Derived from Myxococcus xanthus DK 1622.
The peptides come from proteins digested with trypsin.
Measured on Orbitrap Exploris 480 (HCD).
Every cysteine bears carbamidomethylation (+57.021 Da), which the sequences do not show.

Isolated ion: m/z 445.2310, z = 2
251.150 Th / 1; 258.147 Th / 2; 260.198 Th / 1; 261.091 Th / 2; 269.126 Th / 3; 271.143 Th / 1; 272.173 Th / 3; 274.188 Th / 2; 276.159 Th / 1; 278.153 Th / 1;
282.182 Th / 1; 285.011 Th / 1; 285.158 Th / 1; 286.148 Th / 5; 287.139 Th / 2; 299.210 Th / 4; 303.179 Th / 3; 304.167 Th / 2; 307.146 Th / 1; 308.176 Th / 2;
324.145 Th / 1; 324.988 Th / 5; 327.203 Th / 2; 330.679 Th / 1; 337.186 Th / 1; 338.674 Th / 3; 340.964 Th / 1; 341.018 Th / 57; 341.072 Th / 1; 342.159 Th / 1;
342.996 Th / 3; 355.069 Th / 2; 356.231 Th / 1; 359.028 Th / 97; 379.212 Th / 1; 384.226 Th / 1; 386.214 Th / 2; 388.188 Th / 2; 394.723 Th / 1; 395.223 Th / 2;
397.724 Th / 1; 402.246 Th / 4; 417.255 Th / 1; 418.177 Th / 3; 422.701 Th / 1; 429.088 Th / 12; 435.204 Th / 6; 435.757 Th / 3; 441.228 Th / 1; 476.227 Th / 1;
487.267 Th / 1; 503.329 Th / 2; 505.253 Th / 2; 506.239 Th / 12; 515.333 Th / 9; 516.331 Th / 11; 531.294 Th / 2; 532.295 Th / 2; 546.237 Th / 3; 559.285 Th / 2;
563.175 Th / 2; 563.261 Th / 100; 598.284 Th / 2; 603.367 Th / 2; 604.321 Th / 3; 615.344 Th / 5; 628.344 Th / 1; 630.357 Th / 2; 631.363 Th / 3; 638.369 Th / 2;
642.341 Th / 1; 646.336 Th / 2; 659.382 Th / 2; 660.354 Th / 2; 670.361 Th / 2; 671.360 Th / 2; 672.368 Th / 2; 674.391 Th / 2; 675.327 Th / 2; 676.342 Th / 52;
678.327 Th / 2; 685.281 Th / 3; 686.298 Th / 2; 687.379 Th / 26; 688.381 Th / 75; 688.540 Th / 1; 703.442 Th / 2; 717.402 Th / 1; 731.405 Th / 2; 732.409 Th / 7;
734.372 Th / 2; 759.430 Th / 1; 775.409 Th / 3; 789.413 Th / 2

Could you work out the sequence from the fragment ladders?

The precursor ion (m/z 445.2310, charge 2+) has a neutral mass of 888.447 Da.

y ions, from the C-terminus, starting at water plus a proton (19.018):
y2 304.167: +285.149 = a gap that fits E + R, or V + W (order open)
y3 435.204: +131.037 = M
y4 506.239: +71.035 = A
y5 563.261: +57.022 = G
y6 676.342: +113.081 = L/I
y7 775.409: +99.067 = V
MH+ minus the last y ion: 114.05 = maybe N, or G + G

Series: b; read from: N-terminus; start: a proton (1.007):
b 327.203: +326.196 = a gap that this step does not resolve
b 384.226: +57.023 = G

From these steps alone: <gap 114.05>VLGAM<gap 285.149>. L stands for leucine or isoleucine, which have the same mass.

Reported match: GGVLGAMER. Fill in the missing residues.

114.05 = GG (calculated 114.043)
285.149 = ER (calculated 285.144)
Total: 888.449 Da calculated, 888.447 Da from the precursor.

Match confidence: high
Peak assignments: 304.17 y2, 435.20 y3, 506.24 y4, 563.26 y5, 676.34 y6, 338.67 y6++, 775.41 y7, 327.20 b4, 384.23 b5, 286.15 y2-H2O, 287.14 y2-NH3, 418.18 y3-NH3, 546.24 y5-NH3, 379.21 y7-H2O++, 299.21 a4, 356.23 a5
Looks chimeric with: SIGDLVQR/2 at m/z 444.25, with 303.18 y2, 402.25 y3, 515.33 y4, 630.36 y5, 687.38 y6